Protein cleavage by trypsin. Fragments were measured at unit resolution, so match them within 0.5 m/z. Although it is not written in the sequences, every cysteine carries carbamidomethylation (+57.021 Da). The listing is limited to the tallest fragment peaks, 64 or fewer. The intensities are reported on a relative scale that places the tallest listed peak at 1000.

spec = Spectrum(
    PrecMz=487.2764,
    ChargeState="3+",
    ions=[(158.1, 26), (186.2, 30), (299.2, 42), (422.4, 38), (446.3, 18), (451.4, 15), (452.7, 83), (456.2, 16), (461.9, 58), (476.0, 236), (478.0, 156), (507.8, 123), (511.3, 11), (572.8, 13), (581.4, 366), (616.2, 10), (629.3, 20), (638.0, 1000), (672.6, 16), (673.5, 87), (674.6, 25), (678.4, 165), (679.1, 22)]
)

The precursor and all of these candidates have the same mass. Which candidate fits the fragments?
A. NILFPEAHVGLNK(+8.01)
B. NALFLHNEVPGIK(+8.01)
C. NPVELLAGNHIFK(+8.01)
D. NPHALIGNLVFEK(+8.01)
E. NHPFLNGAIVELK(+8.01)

Option: B; peptide: NALFLHNEVPGIK(+8.01). The matched b and y ions number 3 for A, 9 for B, 1 for C, 1 for D and 1 for E.

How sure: 0.99
Fragment assignments:
| m/z | ion |
|---|---|
| 638.0 | y11^2 |
| 581.4 | y10^2 |
| 678.4 | b6-H2O |
| 507.8 | y9^2 |
| 673.5 | y12^2 |
| 299.2 | b3 |
| 422.4 | y4 |
| 186.2 | b2 |
| 158.1 | a2 |
| 446.3 | b4 |